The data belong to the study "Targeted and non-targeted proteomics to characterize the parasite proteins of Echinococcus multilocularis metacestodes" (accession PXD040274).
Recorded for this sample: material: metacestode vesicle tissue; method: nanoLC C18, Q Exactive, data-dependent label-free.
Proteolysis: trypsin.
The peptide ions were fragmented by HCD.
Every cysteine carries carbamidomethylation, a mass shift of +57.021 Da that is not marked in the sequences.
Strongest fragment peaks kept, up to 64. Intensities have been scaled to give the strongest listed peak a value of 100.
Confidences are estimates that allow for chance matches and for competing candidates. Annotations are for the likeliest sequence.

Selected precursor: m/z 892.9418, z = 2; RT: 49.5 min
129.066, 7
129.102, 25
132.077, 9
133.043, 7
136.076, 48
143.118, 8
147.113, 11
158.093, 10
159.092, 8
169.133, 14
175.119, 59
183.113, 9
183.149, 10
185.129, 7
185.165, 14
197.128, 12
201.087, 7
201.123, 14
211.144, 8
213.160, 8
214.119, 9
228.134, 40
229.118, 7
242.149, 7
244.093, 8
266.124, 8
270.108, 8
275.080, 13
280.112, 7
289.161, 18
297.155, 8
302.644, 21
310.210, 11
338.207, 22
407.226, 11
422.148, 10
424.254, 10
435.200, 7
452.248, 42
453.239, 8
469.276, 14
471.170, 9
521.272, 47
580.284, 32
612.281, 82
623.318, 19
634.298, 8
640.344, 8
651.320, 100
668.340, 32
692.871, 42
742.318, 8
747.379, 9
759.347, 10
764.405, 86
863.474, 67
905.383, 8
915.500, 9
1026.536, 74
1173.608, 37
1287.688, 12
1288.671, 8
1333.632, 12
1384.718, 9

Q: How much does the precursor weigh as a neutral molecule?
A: 1783.869 Da, where the mass equals 2 times (m/z − 1.00728).

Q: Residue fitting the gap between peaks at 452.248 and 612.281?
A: That is a gap of 160.033, so it matches cysteine (C) with carbamidomethylation (residue mass 160.031).

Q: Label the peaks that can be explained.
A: imm. C(cam) = 133.043, imm. Y = 136.076, y1-NH3 = 158.093, y1 = 175.119, internal IA = 185.129, internal VI-CO = 185.165, a2 = 197.128, internal VI = 213.160, internal LN = 228.134, internal NC = 275.080, y2 = 289.161, a3 = 310.210, b3 = 338.207, internal NCF = 422.148, a4 = 424.254, y3-NH3 = 435.200, b4 = 452.248, internal CFY = 471.170, y4 = 580.284, b5 = 612.281, y5-NH3 = 634.298, y5 = 651.320, b6-NH3 = 742.318, y6-NH3 = 747.379, b6 = 759.347, y6 = 764.405, y7 = 863.474, b7-NH3 = 905.383, y8 = 1026.536, y9 = 1173.608, y10 = 1333.632

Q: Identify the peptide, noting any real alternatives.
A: [Gln->pyro-Glu]-QLLNCFYVIAQYNR, secure

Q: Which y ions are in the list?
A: y1, y2, y4, y5, y6, y7, y8, y9 and y10.

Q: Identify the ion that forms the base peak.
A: The signal at m/z 651.320 is annotated y5: the last 5 residues (AQYNR), charge 1+.

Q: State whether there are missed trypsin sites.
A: No site was missed.